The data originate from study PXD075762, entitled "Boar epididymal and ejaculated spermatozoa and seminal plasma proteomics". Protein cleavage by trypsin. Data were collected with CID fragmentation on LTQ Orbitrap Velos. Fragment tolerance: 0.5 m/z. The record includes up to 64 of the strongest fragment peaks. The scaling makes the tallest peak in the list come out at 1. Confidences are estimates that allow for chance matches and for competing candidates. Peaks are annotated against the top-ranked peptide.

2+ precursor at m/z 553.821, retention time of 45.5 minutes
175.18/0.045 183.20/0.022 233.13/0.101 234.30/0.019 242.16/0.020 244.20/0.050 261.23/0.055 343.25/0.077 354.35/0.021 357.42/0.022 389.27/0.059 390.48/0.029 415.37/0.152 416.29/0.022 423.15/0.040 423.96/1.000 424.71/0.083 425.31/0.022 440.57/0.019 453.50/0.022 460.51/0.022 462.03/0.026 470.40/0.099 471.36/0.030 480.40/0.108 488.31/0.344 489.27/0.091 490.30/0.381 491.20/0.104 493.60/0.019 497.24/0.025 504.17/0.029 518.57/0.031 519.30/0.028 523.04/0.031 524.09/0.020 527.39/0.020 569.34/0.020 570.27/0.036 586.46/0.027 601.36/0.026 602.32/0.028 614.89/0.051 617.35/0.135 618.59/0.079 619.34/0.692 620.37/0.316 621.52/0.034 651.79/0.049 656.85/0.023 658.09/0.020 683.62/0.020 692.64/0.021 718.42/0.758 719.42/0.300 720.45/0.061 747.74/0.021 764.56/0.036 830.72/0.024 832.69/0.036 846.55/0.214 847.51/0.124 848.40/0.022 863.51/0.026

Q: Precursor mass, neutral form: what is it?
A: Computed: 1105.627 Da. Method: (m/z − 1.00728) × 2.

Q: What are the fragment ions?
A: 423.96 [y7²⁺] | 718.42 [y6] | 619.34 [y5] | 490.30 [y4] | 488.31 [b4] | 620.37 [y5 M+1] | 719.42 [y6 M+1] | 846.55 [y7] | 617.35 [b5] | 847.51 [y7 M+1] | 480.40 [y8²⁺] | 491.20 [y4 M+1] | 233.13 [a2] | 470.40 [b4-H2O] | 489.27 [b4 M+1] | 343.25 [y3] | 389.27 [b3] | 261.23 [b2] | 175.18 [y1] | 764.56 [b6] | 602.32 [y5-NH3] | 601.36 [y5-H2O]

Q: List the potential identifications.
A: FLKVEFPAR, secure